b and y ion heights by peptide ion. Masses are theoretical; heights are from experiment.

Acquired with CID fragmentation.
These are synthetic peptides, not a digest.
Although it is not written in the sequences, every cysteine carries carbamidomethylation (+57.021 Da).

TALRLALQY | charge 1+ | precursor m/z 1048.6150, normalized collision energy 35
310.140 1 (y2)
423.224 2 (y3)
442.277 26 (b4)
494.261 3 (y4)
555.361 8 (b5)
607.345 2 (y5)
626.398 10 (b6)
739.482 28 (b7)
763.446 10 (y6)
867.541 100 (b8)
876.530 8 (y7)
947.567 7 (y8)

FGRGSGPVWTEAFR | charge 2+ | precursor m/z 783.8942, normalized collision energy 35
322.187 7 (y2)
330.167 1 (b7 2+)
361.198 25 (b3)
393.224 62 (y3)
418.220 4 (b4)
454.735 2 (y7 2+)
472.741 5 (b9 2+)
503.261 4 (y8 2+)
505.252 10 (b5)
522.267 13 (y4)
523.264 10 (b10 2+)
531.772 2 (y9 2+)
562.273 10 (b6)
575.288 2 (y10 2+)
587.786 4 (b11 2+)
603.799 4 (y11 2+)
623.304 46 (b12 2+)
623.315 46 (y5)
659.326 5 (b7)
681.849 12 (y12 2+)
696.838 5 (b13 2+)
710.360 12 (y13 2+)
758.394 44 (b8)
809.394 58 (y6)
908.462 5 (y7)
944.474 37 (b9)
1005.515 48 (y8)
1045.521 15 (b10)
1062.537 49 (y9)
1149.569 25 (y10)
1174.564 89 (b11)
1206.590 100 (y11)
1245.601 24 (b12)
1362.691 1 (y12)
1392.670 37 (b13)

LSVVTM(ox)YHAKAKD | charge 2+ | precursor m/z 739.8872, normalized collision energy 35
262.140 6 (y2)
300.192 5 (b3)
333.177 10 (y3)
399.260 5 (b4)
461.272 11 (y4)
474.236 1 (b8 2+)
490.237 3 (y8 2+)
500.308 4 (b5)
532.309 12 (y5)
573.802 5 (b10 2+)
590.295 9 (y10 2+)
609.321 18 (b11 2+)
639.829 15 (y11 2+)
669.368 16 (y6)
673.368 100 (b12 2+)
683.345 17 (y12 2+)
810.407 2 (b7)
832.431 8 (y7)
947.466 19 (b8)
979.467 8 (y8)
1018.503 10 (b9)
1080.514 24 (y9)
1146.598 19 (b10)
1179.583 5 (y10)
1217.635 9 (b11)
1278.651 2 (y11)
1345.730 1 (b12)

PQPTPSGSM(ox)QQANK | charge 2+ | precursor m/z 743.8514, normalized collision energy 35
226.119 16 (b2)
261.156 2 (y2)
323.171 1 (b3)
332.193 2 (y3)
424.219 9 (b4)
440.203 1 (y8 2+)
460.251 1 (y4)
521.272 1 (b5)
532.245 37 (y10 2+)
582.769 2 (y11 2+)
588.310 3 (y5)
608.304 1 (b6)
631.296 91 (y12 2+)
665.325 1 (b7)
695.325 4 (y13 2+)
735.345 24 (y6)
752.357 1 (b8)
822.377 2 (y7)
879.399 3 (y8)
899.393 1 (b9)
966.431 2 (y9)
1027.451 1 (b10)
1063.484 41 (y10)
1155.510 2 (b11)
1164.531 3 (y11)
1226.547 3 (b12)
1261.584 100 (y12)
1340.590 2 (b13)
1389.643 1 (y13)

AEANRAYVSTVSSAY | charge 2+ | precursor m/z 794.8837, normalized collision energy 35
253.118 2 (y2)
272.124 1 (b3)
340.150 2 (y3)
386.167 1 (b4)
427.182 11 (y4)
438.222 3 (b8 2+)
526.251 4 (y5)
532.262 2 (b10 2+)
542.268 4 (b5)
581.796 8 (b11 2+)
602.304 3 (y11 2+)
613.305 100 (b6)
625.312 14 (b12 2+)
627.298 12 (y6)
668.828 6 (b13 2+)
694.844 4 (y13 2+)
704.347 26 (b14 2+)
714.330 24 (y7)
759.365 4 (y14 2+)
776.369 41 (b7)
813.399 6 (y8)
875.437 58 (b8)
962.469 13 (b9)
976.462 4 (y9)
1047.499 1 (y10)
1063.517 10 (b10)
1162.585 41 (b11)
1203.600 1 (y11)
1249.617 9 (b12)
1317.643 1 (y12)
1336.649 3 (b13)
1388.680 1 (y13)
1407.686 1 (b14)

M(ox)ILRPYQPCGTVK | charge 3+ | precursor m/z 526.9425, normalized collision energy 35
174.118 1 (y3 2+)
246.181 1 (y2)
261.127 9 (b2)
265.660 1 (b4 2+)
282.644 1 (y5 2+)
314.186 1 (b5 2+)
331.171 15 (y6 2+)
347.229 1 (y3)
374.211 5 (b3)
395.200 1 (y7 2+)
395.718 2 (b6 2+)
404.250 9 (y4)
459.747 62 (b7 2+)
508.273 4 (b8 2+)
530.312 1 (b4)
564.281 2 (y5)
588.289 1 (b9 2+)
603.308 10 (y10 2+)
627.365 1 (b5)
659.850 100 (y11 2+)
661.334 92 (y6)
667.323 4 (b11 2+)
716.392 11 (y12 2+)
716.857 11 (b12 2+)
789.392 1 (y7)
790.428 4 (b6)
918.487 4 (b7)
952.456 1 (y8)
1015.539 1 (b8)
1049.508 1 (y9)
1205.609 1 (y10)
1232.591 1 (b10)

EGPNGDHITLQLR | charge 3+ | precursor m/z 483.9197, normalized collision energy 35
175.119 6 (y1)
187.071 2 (b2)
208.634 3 (y3 2+)
265.176 12 (y4 2+)
284.124 2 (b3)
288.203 13 (y2)
315.700 17 (y5 2+)
354.141 3 (b7 2+)
372.242 2 (y6 2+)
398.167 9 (b4)
410.683 5 (b8 2+)
416.262 98 (y3)
455.188 4 (b5)
461.207 5 (b9 2+)
498.285 23 (y8 2+)
517.749 5 (b10 2+)
526.796 100 (y9 2+)
529.346 47 (y4)
570.215 1 (b6)
581.778 2 (b11 2+)
583.817 15 (y10 2+)
630.393 18 (y5)
632.344 12 (y11 2+)
638.320 1 (b12 2+)
743.477 1 (y6)
820.358 1 (b8)
1034.490 1 (b10)

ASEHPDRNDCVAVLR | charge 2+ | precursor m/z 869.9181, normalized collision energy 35
288.119 2 (b3)
288.203 2 (y2)
387.271 1 (y3)
397.183 3 (b7 2+)
425.178 5 (b4)
454.204 1 (b8 2+)
458.309 2 (y4)
511.718 1 (b9 2+)
522.231 1 (b5)
551.793 14 (y9 2+)
557.377 3 (y5)
591.733 2 (b10 2+)
609.306 3 (y10 2+)
637.258 18 (b6)
641.267 6 (b11 2+)
657.833 11 (y11 2+)
676.786 18 (b12 2+)
717.408 66 (y6)
726.320 100 (b13 2+)
726.362 100 (y12 2+)
782.862 4 (b14 2+)
790.884 3 (y13 2+)
793.359 2 (b7)
832.435 4 (y7)
834.400 3 (y14 2+)
907.402 1 (b8)
946.477 7 (y8)
1022.429 41 (b9)
1102.579 16 (y9)
1182.459 2 (b10)
1217.606 1 (y10)
1281.528 3 (b11)
1314.658 1 (y11)
1352.565 2 (b12)
1451.633 2 (b13)
1451.717 2 (y12)
1564.717 8 (b14)

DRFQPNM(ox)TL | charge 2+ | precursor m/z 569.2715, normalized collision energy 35
233.150 8 (y2)
272.135 3 (b2)
274.135 1 (b4 2+)
379.683 1 (b6 2+)
380.185 2 (y3)
419.204 4 (b3)
453.200 5 (b7 2+)
503.724 60 (b8 2+)
511.758 1 (y8 2+)
547.262 100 (b4)
591.281 89 (y5)
644.315 1 (b5)
719.339 3 (y6)
758.358 3 (b6)
866.408 5 (y7)
905.393 17 (b7)
1006.441 2 (b8)

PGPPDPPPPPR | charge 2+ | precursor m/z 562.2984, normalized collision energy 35
175.119 1 (y1)
252.134 1 (b3)
272.172 1 (y2)
282.169 1 (y5 2+)
330.695 1 (y6 2+)
349.187 1 (b4)
369.224 1 (y3)
388.208 1 (y7 2+)
464.214 90 (b5)
466.277 2 (y4)
485.261 30 (y9 2+)
513.772 2 (y10 2+)
658.320 1 (b7)
660.383 100 (y6)
755.372 1 (b8)
775.410 1 (y7)
852.425 1 (b9)
872.462 2 (y8)
949.478 1 (b10)
969.515 1 (y9)
1026.537 1 (y10)